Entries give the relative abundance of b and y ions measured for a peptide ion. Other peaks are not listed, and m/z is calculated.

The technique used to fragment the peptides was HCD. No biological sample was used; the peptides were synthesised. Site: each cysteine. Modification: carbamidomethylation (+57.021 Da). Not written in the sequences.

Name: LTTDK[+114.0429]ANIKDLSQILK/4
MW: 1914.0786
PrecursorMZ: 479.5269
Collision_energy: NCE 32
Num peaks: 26
147.113 70 y1
187.144 100 y3^2+
215.139 49 b2
260.197 68 y2
373.281 41 y3
472.792 29 y8^2+
501.340 32 y4
529.334 13 y9^2+
567.656 17 y14^3+
586.356 22 y10^2+
588.372 43 y5
601.339 19 y15^3+
607.822 14 b10^2+
621.874 49 y11^2+
664.364 6 b11^2+
701.456 26 y6
707.880 7 b12^2+
742.943 34 y12^2+
800.457 66 y13^2+
816.483 88 y7
850.981 21 y14^2+
858.432 9 b7
944.578 36 y8
971.516 5 b8
1057.662 8 y9
1171.704 7 y10

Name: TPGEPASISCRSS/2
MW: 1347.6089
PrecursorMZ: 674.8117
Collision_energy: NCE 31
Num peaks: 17
199.108 11 b2
256.129 15 b3
385.172 48 b4
482.729 23 y9^2+
509.214 3 y4
553.262 2 b6
578.774 1 b11^2+
596.246 13 y5
622.290 2 b12^2+
624.288 32 y12^2+
640.294 1 b7
709.330 6 y6
796.362 12 y7
867.399 7 y8
964.452 100 y9
1093.494 4 y10
1150.516 16 y11

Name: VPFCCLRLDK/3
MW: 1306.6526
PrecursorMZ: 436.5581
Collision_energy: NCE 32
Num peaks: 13
147.113 18 y1
197.128 6 b2
262.140 7 y2
375.224 5 y3
402.723 5 y6^2+
482.739 65 y7^2+
531.325 10 y4
556.273 100 y8^2+
604.799 45 y9^2+
644.409 13 y5
804.440 39 y6
964.470 44 y7
1111.539 21 y8

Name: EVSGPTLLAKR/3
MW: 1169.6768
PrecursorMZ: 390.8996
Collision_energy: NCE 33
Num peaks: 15
175.119 55 y1
229.118 3 b2
244.171 3 y4^2+
300.713 6 y5^2+
303.214 11 y2
351.237 12 y6^2+
374.251 56 y3
399.763 62 y7^2+
428.274 36 y8^2+
471.790 23 y9^2+
487.335 100 y4
600.419 75 y5
701.467 82 y6
798.520 14 y7
855.541 3 y8

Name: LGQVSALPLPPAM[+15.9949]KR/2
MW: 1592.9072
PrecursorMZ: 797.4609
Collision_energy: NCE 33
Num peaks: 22
171.113 2 b2
175.119 5 y1
299.171 28 b3
303.214 1 y2
398.240 5 b4
463.268 2 y8^2+
485.272 2 b5
519.810 1 y9^2+
556.309 15 b6
598.845 1 y11^2+
618.339 2 y5
648.379 1 y12^2+
669.393 12 b7
715.392 29 y6
766.446 2 b8
828.476 3 y7
879.530 2 b9
925.529 100 y8
1038.613 13 y9
1109.650 9 y10
1196.682 14 y11
1295.750 2 y12

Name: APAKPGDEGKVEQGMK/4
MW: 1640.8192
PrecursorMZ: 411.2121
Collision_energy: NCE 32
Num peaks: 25
147.113 24 y1
169.097 16 b2
278.153 5 y2
335.175 12 y3
393.189 2 y11^3+
425.540 7 y12^3+
438.734 7 y8^2+
463.233 10 y4
468.238 3 y13^3+
491.917 4 y14^3+
503.255 7 y9^2+
524.268 7 y15^3+
560.769 8 y10^2+
589.280 16 y11^2+
592.276 14 y5
637.806 100 y12^2+
691.344 21 y6
701.853 9 y13^2+
737.372 4 y14^2+
819.439 3 y7
876.461 8 y8
1005.503 3 y9
1120.530 2 y10
1177.552 6 y11
1274.604 4 y12

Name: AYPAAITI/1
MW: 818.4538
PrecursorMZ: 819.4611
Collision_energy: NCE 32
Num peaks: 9
233.150 20 y2
235.108 15 b2
332.160 25 b3
346.234 3 y3
403.198 33 b4
474.235 100 b5
585.361 53 y6
587.319 24 b6
688.366 7 b7